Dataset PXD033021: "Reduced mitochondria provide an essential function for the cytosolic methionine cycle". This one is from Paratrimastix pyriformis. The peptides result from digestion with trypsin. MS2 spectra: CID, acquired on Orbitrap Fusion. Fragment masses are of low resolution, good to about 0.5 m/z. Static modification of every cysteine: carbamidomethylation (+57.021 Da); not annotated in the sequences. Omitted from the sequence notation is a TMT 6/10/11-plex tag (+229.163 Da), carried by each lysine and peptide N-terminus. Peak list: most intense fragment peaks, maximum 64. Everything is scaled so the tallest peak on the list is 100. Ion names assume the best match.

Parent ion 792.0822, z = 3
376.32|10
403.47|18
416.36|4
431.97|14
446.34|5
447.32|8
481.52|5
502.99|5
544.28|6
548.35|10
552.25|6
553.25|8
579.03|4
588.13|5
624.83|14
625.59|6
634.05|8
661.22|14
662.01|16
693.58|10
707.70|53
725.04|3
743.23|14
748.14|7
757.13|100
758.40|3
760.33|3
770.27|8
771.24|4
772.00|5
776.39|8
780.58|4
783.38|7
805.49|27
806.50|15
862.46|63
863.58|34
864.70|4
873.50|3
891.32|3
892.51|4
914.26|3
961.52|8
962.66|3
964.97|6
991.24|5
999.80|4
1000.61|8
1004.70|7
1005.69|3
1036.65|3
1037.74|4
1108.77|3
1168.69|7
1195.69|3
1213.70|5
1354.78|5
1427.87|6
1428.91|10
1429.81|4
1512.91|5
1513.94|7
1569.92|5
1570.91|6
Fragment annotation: [(376.32, "y1 +K"), (447.32, "y2 +A"), (548.35, "y3 +T"), (805.49, "y5 +PC"), (403.47, "y5 2+"), (862.46, "y6 +G"), (431.97, "y6 2+"), (961.52, "y7 +V"), (1004.70, "y16 2+"), (553.25, "b3 +HAN(deam)"), (892.51, "b6 +PEL"), (634.05, "b9 2+ +LTC"), (707.70, "b10 2+ +F"), (1512.91, "b11 +V"), (757.13, "b11 2+"), (1569.92, "b12 +G"), (624.83, "b9-H2O 2+"), (776.39, "b12-H2O 2+"), (806.50, "y5 M+1"), (863.58, "y6 M+1"), (962.66, "y7 M+1")]
Call: HAN(deam)PELLTCFVGPCTAK - tentative
Measured neutral mass: 2373.225 Da